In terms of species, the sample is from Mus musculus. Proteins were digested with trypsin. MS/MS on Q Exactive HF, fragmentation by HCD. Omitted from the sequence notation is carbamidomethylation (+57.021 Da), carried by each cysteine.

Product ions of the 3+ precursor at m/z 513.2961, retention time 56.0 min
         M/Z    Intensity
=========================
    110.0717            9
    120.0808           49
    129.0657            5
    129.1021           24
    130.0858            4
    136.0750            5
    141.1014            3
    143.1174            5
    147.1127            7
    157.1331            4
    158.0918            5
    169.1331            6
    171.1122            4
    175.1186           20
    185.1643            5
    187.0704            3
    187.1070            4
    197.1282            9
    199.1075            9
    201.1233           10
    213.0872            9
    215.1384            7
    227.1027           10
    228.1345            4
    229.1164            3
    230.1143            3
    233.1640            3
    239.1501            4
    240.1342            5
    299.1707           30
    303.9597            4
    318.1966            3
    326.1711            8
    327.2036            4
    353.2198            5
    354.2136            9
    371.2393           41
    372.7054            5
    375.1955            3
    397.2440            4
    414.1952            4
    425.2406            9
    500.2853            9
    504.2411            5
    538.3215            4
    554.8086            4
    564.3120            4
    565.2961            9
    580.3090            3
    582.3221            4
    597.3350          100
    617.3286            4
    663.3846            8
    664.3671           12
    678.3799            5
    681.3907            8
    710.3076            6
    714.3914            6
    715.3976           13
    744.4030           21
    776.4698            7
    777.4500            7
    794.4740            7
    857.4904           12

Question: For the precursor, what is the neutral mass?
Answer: 1536.866 Da, obtained as 3 × (m/z − 1.00728).

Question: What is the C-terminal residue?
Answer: R = arginine.

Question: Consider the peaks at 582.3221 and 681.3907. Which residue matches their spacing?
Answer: The distance between the peaks is 99.0686, which fits the residue mass of valine (V), 99.0684.

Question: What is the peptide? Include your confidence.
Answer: QKPDIVLFPEPVR
ID confidence: 0.99

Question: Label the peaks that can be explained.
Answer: 597.3350 -> y5 | 120.0808 -> b2-H2O 2+ | 371.2393 -> y3 | 299.1707 -> y5 2+ | 744.4030 -> y6 | 175.1186 -> y1 | 664.3671 -> b6-NH3 | 857.4904 -> y7 | 201.1233 -> int(DI-CO) | 227.1027 -> int(PE) | 354.2136 -> b3 | 199.1075 -> int(PE-CO) | 500.2853 -> y4 | 565.2961 -> b5-NH3 | 197.1282 -> int(PV) | 213.0872 -> int(PD) | 425.2406 -> int(PDIV) | 326.1711 -> int(PDI) | 681.3907 -> b6 | 663.3846 -> b6-H2O | 776.4698 -> b7-H2O | 777.4500 -> b7-NH3 | 794.4740 -> b7 | 169.1331 -> int(PV-CO) | 372.7054 -> y6 2+ | 240.1342 -> b2-NH3 | 158.0918 -> y1-NH3 | 538.3215 -> int(PDIVL) | 239.1501 -> b2-H2O | 582.3221 -> b5 | 564.3120 -> b5-H2O | 229.1164 -> int(DI) | 580.3090 -> y5-NH3